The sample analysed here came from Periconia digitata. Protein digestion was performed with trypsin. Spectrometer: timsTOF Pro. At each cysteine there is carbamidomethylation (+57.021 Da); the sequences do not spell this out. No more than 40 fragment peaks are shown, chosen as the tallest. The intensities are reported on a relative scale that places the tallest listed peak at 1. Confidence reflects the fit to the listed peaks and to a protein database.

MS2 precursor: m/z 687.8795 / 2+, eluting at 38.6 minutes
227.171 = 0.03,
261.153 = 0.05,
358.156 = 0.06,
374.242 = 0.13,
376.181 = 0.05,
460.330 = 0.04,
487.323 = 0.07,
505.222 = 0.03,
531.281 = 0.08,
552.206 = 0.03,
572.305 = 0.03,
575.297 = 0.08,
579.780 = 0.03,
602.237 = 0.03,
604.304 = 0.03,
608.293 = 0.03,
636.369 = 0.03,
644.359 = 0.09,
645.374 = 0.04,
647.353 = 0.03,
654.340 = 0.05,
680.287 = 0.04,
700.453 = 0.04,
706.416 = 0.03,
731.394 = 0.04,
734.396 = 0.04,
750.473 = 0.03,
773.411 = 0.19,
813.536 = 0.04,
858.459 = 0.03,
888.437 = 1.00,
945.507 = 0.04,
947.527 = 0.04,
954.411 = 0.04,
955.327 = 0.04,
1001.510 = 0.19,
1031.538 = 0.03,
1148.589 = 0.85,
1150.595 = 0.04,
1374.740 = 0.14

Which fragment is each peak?
531.281 y5, 773.411 y7, 888.437 y8, 1148.589 y10, 227.171 b2, 374.242 b3, 487.323 b4, 731.394 b6, 358.156 internal IDE

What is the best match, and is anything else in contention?
IIFIDEIDAIGR (near certain)